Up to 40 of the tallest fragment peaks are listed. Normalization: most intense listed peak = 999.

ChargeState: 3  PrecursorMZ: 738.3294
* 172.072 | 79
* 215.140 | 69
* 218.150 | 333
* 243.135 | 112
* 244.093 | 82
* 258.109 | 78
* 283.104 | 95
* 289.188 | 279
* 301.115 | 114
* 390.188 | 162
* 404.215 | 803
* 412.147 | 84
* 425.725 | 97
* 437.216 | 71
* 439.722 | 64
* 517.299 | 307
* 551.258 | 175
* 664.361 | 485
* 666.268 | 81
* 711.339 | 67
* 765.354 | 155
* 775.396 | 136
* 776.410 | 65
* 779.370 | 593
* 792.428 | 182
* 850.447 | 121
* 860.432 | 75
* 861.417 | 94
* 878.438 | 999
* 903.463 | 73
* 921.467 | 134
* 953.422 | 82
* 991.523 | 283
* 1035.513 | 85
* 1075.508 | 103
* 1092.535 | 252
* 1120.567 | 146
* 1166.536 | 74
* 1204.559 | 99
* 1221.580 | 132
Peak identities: 218.150 (y2 +AK), 289.188 (y3 +A), 953.422 (y8)
Potential peptides: {"YSNDNHMWIVNEYEEAAK": 0.60}
Neutral mass: 2211.966 Da

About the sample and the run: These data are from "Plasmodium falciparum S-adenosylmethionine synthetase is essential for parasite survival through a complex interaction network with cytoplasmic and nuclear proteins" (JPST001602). Sample details: organism: Plasmodium falciparum; strain: NF54; extract: streptavidin pull-down of biotinylated proteins; method: nanoLC-MS/MS Orbitrap Exploris 480 DDA positive mode. Proteins were digested with trypsin. Fragmentation by HCD.